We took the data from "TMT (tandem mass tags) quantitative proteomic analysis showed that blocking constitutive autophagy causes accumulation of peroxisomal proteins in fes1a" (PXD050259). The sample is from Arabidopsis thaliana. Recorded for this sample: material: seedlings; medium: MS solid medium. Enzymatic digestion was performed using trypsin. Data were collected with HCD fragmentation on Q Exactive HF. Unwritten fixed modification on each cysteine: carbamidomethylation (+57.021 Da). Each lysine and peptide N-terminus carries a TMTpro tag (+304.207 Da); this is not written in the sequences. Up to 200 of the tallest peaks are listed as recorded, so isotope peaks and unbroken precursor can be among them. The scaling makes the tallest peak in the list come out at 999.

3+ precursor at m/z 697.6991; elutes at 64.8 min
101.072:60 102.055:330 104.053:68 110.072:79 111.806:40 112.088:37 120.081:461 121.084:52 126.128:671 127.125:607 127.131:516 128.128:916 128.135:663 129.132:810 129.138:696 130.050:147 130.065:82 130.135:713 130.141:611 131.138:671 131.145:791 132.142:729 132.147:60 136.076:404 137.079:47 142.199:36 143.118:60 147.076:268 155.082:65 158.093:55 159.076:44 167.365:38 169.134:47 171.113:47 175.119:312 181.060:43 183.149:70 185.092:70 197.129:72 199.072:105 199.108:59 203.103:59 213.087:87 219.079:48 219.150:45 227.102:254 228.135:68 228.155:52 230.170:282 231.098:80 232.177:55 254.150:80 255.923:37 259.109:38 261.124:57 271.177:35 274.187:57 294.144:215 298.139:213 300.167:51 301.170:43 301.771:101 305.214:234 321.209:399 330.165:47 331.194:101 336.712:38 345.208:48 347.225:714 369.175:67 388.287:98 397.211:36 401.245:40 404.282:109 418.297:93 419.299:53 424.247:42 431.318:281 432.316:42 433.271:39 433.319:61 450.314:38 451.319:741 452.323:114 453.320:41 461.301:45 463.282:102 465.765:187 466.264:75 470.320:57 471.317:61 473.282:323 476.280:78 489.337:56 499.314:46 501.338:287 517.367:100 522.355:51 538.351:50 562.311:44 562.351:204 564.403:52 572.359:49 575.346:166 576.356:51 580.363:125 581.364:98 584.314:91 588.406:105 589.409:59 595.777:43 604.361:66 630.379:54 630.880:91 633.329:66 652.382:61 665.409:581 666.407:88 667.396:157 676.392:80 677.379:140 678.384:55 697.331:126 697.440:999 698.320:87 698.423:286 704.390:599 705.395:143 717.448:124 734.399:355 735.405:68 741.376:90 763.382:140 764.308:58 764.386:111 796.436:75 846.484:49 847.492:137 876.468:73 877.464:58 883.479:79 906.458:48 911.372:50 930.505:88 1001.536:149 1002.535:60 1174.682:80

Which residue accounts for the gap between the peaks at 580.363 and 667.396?
Observed 87.033, residue mass 87.032, matched to serine (S).

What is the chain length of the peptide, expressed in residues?
14 residues in total.

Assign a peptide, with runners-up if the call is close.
{"SAVDGLTEMSESEK": "99%"}

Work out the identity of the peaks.
102.055: Imm-E; 104.053: Imm-M; 126.128: reporter; 127.125: reporter; 127.131: reporter; 128.128: reporter; 128.135: reporter; 129.132: reporter; 129.138: reporter; 130.135: reporter; 130.141: reporter; 131.138: reporter; 131.145: reporter; 132.142: reporter; 132.147: reporter; 305.214: whole tag; 451.319: y1; 452.323: y1 iso1; 463.282: b2; 562.351: b3; 580.363: y2; 581.364: y2 iso1; 667.396: y3; 677.379: b4; 678.384: b4 iso1; 734.399: b5; 735.405: b5 iso1; 796.436: y4; 847.492: b6

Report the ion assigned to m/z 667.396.
The identity of the m/z 667.396 peak is y3: the last 3 residues (SEK), charge 1+.